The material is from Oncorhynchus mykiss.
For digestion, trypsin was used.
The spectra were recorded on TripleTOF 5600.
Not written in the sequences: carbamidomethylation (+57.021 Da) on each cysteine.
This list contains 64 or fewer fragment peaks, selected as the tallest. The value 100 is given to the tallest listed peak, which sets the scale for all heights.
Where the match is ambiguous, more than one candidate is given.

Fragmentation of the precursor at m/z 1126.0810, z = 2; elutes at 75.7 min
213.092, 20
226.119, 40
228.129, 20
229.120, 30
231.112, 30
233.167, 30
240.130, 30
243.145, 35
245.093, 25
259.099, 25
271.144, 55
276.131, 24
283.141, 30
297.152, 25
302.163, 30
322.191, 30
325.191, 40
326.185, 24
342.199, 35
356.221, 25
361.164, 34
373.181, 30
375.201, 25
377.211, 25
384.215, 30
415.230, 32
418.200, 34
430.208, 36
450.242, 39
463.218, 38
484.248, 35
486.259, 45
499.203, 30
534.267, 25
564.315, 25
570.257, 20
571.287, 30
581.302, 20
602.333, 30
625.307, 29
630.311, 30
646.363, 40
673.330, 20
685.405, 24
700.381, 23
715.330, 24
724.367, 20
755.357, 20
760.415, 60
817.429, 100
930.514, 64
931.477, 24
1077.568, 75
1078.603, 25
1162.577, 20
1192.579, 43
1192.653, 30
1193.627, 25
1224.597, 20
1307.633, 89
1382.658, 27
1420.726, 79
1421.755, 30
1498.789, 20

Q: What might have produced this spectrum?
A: GAAAIFATQLDDFLGGGPVQFR, 99%

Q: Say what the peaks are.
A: y8 (817.43), y12 (1307.63), y13 (1420.73), y10 (1077.57), y9 (930.51), y7 (760.42), b4 (271.14), y5 (646.36), y3 (450.24), a4 (243.15), y2 (322.19), b7 (602.33), int(VQF) (375.20)

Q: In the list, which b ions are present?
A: b4 and b7.

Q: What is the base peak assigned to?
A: The peak at m/z 817.429 is assigned to y8, which represents the last 8 residues (GGGPVQFR), charge 1+.

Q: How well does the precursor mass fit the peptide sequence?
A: We calculate m/z 1126.0789, so the error is +1.8 ppm.

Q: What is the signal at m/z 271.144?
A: The peak at m/z 271.144 is assigned to b4, which represents the first 4 residues (GAAA), charge 1+.